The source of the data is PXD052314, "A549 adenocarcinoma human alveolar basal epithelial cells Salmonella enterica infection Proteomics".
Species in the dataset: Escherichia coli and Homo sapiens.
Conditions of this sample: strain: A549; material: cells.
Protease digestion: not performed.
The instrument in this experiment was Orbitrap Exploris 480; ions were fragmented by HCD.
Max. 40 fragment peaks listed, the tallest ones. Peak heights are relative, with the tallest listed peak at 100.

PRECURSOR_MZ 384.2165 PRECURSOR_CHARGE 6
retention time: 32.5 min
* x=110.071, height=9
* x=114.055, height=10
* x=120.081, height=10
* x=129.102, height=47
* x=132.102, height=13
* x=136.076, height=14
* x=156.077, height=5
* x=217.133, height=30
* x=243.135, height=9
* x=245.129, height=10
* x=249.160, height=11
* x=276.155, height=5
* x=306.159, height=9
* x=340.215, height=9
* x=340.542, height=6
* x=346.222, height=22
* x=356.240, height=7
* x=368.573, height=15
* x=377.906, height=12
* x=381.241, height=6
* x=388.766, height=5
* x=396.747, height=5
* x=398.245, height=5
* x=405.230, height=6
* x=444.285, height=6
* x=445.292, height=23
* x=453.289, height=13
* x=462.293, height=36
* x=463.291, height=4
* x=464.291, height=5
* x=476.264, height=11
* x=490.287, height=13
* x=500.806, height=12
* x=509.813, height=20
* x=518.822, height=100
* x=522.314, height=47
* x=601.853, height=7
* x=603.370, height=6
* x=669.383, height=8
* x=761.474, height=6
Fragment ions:
- 306.159: y2+ +MR
- 405.230: y3+ +V
- 476.264: y4+ +A
- 464.291: y8++
Ranking:
* KLDSEDKDKEGKPLLKAVMR (60%)
Neutral mass: 2299.255 Da